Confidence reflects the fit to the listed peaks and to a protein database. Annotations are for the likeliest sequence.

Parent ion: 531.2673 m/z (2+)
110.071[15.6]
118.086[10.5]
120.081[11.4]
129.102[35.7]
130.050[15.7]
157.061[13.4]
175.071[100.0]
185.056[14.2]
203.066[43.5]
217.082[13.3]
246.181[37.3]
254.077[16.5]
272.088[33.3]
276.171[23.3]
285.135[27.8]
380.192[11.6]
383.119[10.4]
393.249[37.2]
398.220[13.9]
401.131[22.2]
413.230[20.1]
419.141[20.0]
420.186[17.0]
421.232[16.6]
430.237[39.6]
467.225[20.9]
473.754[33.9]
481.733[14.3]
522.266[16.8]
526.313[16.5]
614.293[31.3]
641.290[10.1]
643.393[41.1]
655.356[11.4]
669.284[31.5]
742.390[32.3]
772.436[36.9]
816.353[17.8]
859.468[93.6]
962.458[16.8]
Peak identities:
118.086,y1 +V
246.181,y2 +K
393.249,y3 +F
643.393,y5 +IH
772.436,y6 +E
859.468,y7 +S
430.237,y7++
473.754,y8++ +S
203.066,b2 +DS
419.141,b4 +SE
669.284,b6 +IH
816.353,b7 +F
421.232,y7-H2O++
185.056,b2-H2O
272.088,b3-H2O
401.131,b4-H2O
175.071,a2
641.290,a6
522.266,precursor-H2O++
217.082,internal-SE
276.171,internal-FK
285.135,internal-HF
380.192,internal-EIH
398.220,internal-IHF
413.230,internal-HFK
467.225,internal-SEIH
526.313,internal-IHFK
110.071,imm. H
120.081,imm. F
ID: DSSEIHFKV
Probability correct: 99%
Modified residues: none
Monoisotopic mass: 1060.5189 Da
Precursor mass error: +1.1 ppm
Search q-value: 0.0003
Neutral mass: 1060.520 Da
Residues the ladder does not order: I5-H6

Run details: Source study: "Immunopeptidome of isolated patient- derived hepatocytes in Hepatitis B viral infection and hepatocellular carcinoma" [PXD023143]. Organism(s): Homo sapiens. Sample details: extract: HLA-I bound peptides (immunoprecipitation). No digest: the peptides were measured without adding a protease. Spectra were recorded on Orbitrap Fusion Lumos using HCD fragmentation.